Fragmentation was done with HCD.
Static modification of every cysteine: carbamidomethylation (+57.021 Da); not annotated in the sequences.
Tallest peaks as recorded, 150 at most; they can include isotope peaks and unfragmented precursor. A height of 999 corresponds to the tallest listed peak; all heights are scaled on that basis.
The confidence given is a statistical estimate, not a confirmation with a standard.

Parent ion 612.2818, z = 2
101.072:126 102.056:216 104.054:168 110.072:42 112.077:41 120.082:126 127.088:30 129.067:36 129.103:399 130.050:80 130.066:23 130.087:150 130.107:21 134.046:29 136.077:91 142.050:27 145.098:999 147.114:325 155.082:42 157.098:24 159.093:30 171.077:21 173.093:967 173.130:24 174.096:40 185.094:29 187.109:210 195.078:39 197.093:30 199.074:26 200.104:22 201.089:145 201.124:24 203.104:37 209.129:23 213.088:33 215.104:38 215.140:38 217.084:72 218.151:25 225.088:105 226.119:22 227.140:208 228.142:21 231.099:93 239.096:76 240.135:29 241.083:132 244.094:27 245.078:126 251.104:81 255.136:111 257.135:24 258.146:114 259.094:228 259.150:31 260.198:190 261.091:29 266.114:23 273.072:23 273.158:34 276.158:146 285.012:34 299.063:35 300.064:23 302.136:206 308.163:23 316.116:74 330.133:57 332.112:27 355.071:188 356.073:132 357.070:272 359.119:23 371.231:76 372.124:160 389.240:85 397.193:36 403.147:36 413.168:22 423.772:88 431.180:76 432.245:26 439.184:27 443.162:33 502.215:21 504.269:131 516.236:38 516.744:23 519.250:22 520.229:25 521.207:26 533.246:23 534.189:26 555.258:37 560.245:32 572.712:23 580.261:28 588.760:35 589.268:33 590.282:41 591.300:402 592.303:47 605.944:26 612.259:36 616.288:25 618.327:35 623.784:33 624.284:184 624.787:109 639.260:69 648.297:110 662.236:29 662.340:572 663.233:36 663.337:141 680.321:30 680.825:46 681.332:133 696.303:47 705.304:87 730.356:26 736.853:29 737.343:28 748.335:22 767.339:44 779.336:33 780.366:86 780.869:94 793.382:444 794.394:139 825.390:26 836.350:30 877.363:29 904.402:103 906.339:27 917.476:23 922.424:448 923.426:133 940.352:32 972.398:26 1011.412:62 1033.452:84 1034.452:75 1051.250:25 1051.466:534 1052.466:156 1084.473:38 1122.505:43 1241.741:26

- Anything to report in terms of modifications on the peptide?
  No modifications to list.

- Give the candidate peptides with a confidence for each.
  1. TAEEMASDELK [99%]

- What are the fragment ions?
  y1 = 147.114 | y2 = 260.198 | y3 = 389.240 | y4 = 504.269 | y5 = 591.300 | y6 = 662.340 | y7 = 793.382 | y7^2 = 397.193 | y8 = 922.424 | y9 = 1051.466 | y10 = 1122.505 | b2 = 173.093 | b3 = 302.136 | b4 = 431.180 | y1-H2O = 129.103 | y1-NH3 = 130.087 | y3-H2O = 371.231 | y9-H2O = 1033.452 | b2-H2O = 155.082 | b4-H2O = 413.168 | a2 = 145.098 | internal AE = 201.089 | internal DE-CO = 217.084 | internal EE-CO = 231.099 | internal EE-H2O = 241.083 | internal DE = 245.078 | internal EE = 259.094 | internal EM = 261.091 | internal AEE = 330.133 | internal SDE = 332.112 | internal ASDE = 403.147 | imm(E) = 102.056 | imm(M) = 104.054 | b2 13C = 174.096 | y5 13C = 592.303 | y6 13C = 663.337 | y8 13C = 923.426 | y9-H2O 13C = 1034.452 | y9 13C = 1052.466

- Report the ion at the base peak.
  The signal at m/z 145.098 is annotated a2: the first 2 residues (TA), charge 1+, minus CO.

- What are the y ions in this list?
  y1, y2, y3, y4, y5, y6, y7, y8, y9 and y10.

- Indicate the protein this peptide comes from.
  Transcription elongation factor A protein 1 (TCEA1, P23193), residues 224 to 234.